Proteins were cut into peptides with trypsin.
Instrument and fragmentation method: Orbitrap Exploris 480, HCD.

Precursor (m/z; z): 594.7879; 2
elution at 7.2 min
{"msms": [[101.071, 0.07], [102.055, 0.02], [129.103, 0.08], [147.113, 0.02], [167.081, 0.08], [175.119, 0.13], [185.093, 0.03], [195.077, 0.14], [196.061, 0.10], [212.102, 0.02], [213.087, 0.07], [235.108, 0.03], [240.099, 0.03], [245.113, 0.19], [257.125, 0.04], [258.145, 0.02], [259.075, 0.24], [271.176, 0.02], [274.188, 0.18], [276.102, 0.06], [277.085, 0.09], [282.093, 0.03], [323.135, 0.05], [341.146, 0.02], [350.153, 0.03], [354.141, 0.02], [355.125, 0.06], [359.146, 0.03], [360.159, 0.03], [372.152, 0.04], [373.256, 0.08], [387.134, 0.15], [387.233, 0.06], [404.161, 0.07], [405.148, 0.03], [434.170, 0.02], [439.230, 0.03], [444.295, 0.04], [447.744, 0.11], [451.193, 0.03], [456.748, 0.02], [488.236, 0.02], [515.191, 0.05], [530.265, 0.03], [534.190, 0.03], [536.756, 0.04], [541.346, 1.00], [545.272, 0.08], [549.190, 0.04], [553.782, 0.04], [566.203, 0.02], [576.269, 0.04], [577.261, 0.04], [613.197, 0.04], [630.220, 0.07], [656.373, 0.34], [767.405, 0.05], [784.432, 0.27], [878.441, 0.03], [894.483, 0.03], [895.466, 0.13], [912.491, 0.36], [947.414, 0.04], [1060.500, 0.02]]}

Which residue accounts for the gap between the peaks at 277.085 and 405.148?
The separation is 128.063, consistent with glutamine (Q) at residue mass 128.059.

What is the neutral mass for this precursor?
(m/z − 1.00728) × 2 = 1187.561 Da.

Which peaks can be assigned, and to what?
y_1 at 175.119, y_2 at 274.188, y_3 at 373.256, y_4 at 444.295, y_5 at 541.346, y_5²⁺ at 271.176, y_6 at 656.373, y_7 at 784.432, y_8 at 912.491, y_8²⁺ at 456.748, y_9²⁺ at 530.265, b_2 at 277.085, b_3 at 405.148, y_7-NH3 at 767.405, y_8-H2O at 894.483, y_8-NH3 at 895.466, y_8-H2O²⁺ at 447.744, b_2-CH4SO at 213.087, b_2-H2O at 259.075, b_3-CH4SO at 341.146, b_3-H2O at 387.134, b_4-H2O at 515.191, b_5-H2O at 630.220, a_1 at 102.055, QQ internal at 257.125, M(+15.99)Q internal at 276.102, QQD internal at 372.152, M(+15.99)QQ internal at 404.161, imm Q at 101.071

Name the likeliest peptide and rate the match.
#1 EM(+15.99)QQDPAVVR - 99%